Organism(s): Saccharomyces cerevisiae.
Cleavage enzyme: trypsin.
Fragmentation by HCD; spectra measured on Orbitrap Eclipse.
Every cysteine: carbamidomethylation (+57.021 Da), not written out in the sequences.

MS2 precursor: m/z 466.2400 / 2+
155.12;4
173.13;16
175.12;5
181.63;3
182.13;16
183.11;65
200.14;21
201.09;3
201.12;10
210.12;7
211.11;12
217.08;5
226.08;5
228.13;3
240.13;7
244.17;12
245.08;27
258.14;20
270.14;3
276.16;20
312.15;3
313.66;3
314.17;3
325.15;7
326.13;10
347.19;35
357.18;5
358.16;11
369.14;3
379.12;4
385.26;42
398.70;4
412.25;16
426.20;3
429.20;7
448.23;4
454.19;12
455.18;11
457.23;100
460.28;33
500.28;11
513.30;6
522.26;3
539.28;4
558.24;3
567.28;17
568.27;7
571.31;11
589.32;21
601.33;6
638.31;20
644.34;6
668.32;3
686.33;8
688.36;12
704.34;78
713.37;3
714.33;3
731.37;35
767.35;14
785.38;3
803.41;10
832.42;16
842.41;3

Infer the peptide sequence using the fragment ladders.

The precursor at m/z 466.2400, charge 2+, has a neutral mass of 930.465 Da.

y ladder from the C-terminus, baseline water + proton = 19.018:
y2 276.16: +257.14 = possibly E + K, or R + T (order not shown)
y3 347.19: +71.03 = A
y4 460.28: +113.09 = L/I
y5 589.32: +129.04 = E
y6 704.34: +115.02 = D
y7 803.41: +99.07 = V
What remains between the final y ion and the whole peptide (MH+)? 128.06 = Q

What the steps support is QVDELA[257.14]; they leave the rest open. Each L may be isoleucine.

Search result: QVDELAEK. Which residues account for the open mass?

The gap of 257.14 is EK, calculated 257.138.
Total: 930.466 Da calculated, 930.465 Da from the precursor.

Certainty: confident, 99%
Interpreted peaks: y2 = 276.16, y3 = 347.19, y4 = 460.28, y5 = 589.32, y6 = 704.34, y7 = 803.41, b2 = 228.13, y2-H2O = 258.14, y5-H2O = 571.31, y6-H2O = 686.33, b2-H2O = 210.12, b2-NH3 = 211.11, b3-H2O = 325.15, b3-NH3 = 326.13, b4-H2O = 454.19, b4-NH3 = 455.18, b5-H2O = 567.28, b6-H2O = 638.31, b7-H2O = 767.35, a2 = 200.14, p-H2O²⁺ = 457.23, int. AE = 201.09, int. DE-CO = 217.08, int. DE = 245.08, int. ELA = 314.17, int. DEL = 358.16, int. DELA = 429.20